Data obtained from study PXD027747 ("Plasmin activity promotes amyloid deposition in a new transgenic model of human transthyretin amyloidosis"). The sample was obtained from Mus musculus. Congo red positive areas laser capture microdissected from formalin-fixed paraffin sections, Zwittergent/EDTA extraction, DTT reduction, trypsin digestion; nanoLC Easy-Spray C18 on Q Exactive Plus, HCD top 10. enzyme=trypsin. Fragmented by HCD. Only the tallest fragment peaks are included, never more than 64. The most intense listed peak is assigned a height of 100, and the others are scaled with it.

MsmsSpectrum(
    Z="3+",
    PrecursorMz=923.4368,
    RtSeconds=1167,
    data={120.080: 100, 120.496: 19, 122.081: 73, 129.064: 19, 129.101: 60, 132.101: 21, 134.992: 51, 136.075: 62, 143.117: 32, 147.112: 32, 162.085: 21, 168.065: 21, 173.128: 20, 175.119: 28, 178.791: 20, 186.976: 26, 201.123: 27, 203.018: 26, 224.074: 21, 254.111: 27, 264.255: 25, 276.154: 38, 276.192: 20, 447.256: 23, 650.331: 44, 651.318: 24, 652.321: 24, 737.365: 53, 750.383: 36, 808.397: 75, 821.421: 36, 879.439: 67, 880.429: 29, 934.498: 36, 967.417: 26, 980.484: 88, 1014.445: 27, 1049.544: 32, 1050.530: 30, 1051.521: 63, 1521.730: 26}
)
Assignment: EKLCYVALDFEQEM(ox)ATAASSSSLEK picked at isotope +2
Assignment confidence: fairly confident
Other possibilities: none
Modified residues: oxidation on M14; Monoisotopic mass: 2765.2776 Da; Measured neutral mass: 2767.289 Da (M+2 peak)
Peak labels:
| m/z | ion |
|---|---|
| 120.080 | imm F |
| 129.101 | y1-H2O |
| 136.075 | imm Y |
| 147.112 | y1 |
| 173.128 | int(SL-CO) |
| 201.123 | int(SL) |
| 276.154 | y2 |
| 447.256 | int(YVAL) |
| 650.331 | y6 |
| 737.365 | y7 |
| 808.397 | y8 |
| 879.439 | y9 |
| 980.484 | y10 |
| 1051.521 | y11 |